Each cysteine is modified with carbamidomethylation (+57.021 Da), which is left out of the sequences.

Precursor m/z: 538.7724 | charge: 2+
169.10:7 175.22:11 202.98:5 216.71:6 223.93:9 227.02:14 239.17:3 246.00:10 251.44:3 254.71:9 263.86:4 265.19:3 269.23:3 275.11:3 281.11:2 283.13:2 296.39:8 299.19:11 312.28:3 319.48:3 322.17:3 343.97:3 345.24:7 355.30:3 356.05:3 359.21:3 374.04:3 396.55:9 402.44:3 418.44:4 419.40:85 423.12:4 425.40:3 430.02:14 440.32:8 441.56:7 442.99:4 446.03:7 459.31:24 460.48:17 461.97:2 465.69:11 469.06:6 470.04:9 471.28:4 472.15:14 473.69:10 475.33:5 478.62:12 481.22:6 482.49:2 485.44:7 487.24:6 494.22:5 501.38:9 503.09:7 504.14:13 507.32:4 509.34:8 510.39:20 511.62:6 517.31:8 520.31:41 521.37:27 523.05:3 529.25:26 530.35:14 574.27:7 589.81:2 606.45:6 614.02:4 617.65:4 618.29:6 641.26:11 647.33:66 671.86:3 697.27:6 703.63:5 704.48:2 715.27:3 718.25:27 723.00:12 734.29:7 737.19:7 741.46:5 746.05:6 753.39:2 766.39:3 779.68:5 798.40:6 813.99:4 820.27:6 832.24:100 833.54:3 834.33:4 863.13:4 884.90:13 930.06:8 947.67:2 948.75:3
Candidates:
1) LMNAGMNVAR: 0.99
Modified residues: none
Theoretical neutral mass: 1075.5267 Da
Precursor error: +3.3 ppm
Cleavages seen: 8 of 9
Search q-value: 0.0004
Protein match: Pyruvate kinase (C8U37_10753, A0A2T5ILI6)
Protein positions: 23-32
Organism: Trichococcus patagoniensis
Neutral mass: 1075.530 Da
Order not shown by the fragments: L1-M2
Ions assigned: 175.22: y1, 227.02: b2-H2O, 246.00: y2, 345.24: y3, 359.21: b3, 430.02: b4, 459.31: y4, 469.06: b5-H2O, 470.04: b5-NH3, 487.24: b5, 618.29: b6, 647.33: y6, 715.27: b7-NH3, 718.25: y7, 832.24: y8

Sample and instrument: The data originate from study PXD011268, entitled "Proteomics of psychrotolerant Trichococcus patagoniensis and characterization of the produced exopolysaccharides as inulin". The sample originates from Trichococcus patagoniensis. Sample conditions: strain: DSM 18806T; material: cells; treatment: growth at 0 °C; extract: French press lysate, in-gel tryptic digest; fraction: gel slice b. The sample was digested using trypsin. These are CID spectra acquired on LTQ Orbitrap. MS2 resolution: low (0.5 m/z tolerance).